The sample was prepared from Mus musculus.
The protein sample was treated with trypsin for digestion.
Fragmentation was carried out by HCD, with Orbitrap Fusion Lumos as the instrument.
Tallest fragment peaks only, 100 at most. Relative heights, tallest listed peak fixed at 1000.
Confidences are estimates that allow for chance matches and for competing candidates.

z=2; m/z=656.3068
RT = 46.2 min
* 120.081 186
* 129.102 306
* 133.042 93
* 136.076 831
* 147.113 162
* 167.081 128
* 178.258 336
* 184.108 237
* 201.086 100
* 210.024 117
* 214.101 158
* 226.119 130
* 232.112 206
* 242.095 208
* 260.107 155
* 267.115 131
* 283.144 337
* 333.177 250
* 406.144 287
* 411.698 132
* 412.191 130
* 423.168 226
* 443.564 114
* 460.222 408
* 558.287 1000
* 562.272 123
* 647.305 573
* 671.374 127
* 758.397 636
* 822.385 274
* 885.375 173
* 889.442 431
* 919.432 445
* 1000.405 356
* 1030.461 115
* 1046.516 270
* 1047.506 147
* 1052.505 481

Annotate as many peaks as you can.
129.10,y1-18
136.08,Y immonium
147.11,y1
226.12,internal PQ
232.11,a2
242.10,b2-18
260.11,b2
333.18,y3
406.14,b3-17
423.17,b3
558.29,y5
647.31,prec-18^2
671.37,y6
758.40,y7
889.44,y8
1052.51,y9

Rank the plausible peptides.
1) QMYMSLPQGEK: almost certain, 99%

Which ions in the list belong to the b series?
b2 and b3.

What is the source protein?
Glutamine synthetase (Glul, P15105), residues 15 to 25; the same sequence is also encoded elsewhere (other genes: 2).

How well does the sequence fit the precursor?
Calc. m/z 656.3072, error -0.6 ppm.

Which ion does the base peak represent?
At m/z 558.287 the ion is y5, which denotes the last 5 residues (PQGEK), charge 1+.